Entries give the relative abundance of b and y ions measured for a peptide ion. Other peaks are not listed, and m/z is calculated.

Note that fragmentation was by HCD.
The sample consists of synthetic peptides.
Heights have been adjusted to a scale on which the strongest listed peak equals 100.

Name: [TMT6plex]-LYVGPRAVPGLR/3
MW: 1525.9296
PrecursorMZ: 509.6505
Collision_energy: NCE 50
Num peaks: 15
175.119 100 y1
221.642 3 y4++
271.176 10 y5++
288.203 12 y2
343.254 76 b1
345.224 8 y3
442.277 43 y4
458.284 24 b6++
493.803 6 b7++
506.318 70 b2
541.346 11 y5
605.386 25 b3
612.383 14 y6
662.407 27 b4
759.460 4 b5

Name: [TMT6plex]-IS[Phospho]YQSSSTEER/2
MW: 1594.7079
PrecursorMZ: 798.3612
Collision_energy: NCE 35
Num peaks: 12
175.119 100 y1
304.162 66 y2
343.254 60 b1
398.178 7 y7++
510.253 9 b2
534.252 8 y4
621.284 8 y5
708.316 13 y6
795.348 22 y7
801.375 10 b4
923.406 13 y8
1086.470 36 y9

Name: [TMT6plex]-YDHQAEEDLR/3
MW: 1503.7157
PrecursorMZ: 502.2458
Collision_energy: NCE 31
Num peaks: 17
175.119 14 y1
288.203 100 y2
323.163 50 b3++
331.161 2 y5++
387.193 54 b4++
403.230 5 y3
422.711 20 b5++
487.232 11 b6++
499.239 12 y8++
508.260 74 b2
532.273 9 y4
551.754 4 b7++
609.267 40 b8++
645.319 24 b3
661.315 21 y5
732.352 64 y6
860.411 26 y7

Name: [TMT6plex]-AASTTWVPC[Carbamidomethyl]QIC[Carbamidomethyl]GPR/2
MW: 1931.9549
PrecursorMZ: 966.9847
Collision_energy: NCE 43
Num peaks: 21
175.119 18 y1
272.172 15 y2
301.207 100 b1
329.193 23 y3
372.244 63 b2
459.276 48 b3
489.224 15 y4
560.324 39 b4
602.308 9 y5
661.372 61 b5
730.366 8 y6
847.451 25 b6
890.397 3 y7
946.520 12 b7
987.450 33 y8
1086.518 7 y9
1272.598 5 y10
1373.645 3 y11
1474.693 1 y12
1561.725 2 y13
1632.762 1 y14

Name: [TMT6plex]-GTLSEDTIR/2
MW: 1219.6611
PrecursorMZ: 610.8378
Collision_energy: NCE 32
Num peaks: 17
175.119 72 y1
287.192 9 b1
288.203 8 y2
388.239 9 b2
389.251 100 y3
467.746 3 y8++
501.323 14 b3
504.278 21 y4
588.355 12 b4
633.320 3 y5
717.398 23 b5
720.352 7 y6
832.425 100 b6
833.436 46 y7
933.473 45 b7
934.484 23 y8
1046.557 20 b8

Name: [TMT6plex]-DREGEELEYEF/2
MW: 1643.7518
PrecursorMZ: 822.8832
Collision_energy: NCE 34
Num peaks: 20
166.086 16 y1
295.129 2 y2
345.197 10 b1
408.706 15 b5++
458.192 1 y3
473.227 56 b6++
501.298 3 b2
529.769 24 b7++
594.291 100 b8++
630.341 2 b3
675.822 23 b9++
687.362 1 b4
740.344 24 b10++
816.405 7 b5
945.448 13 b6
1058.532 5 b7
1187.574 18 b8
1300.569 2 y10
1350.637 2 b9
1479.680 1 b10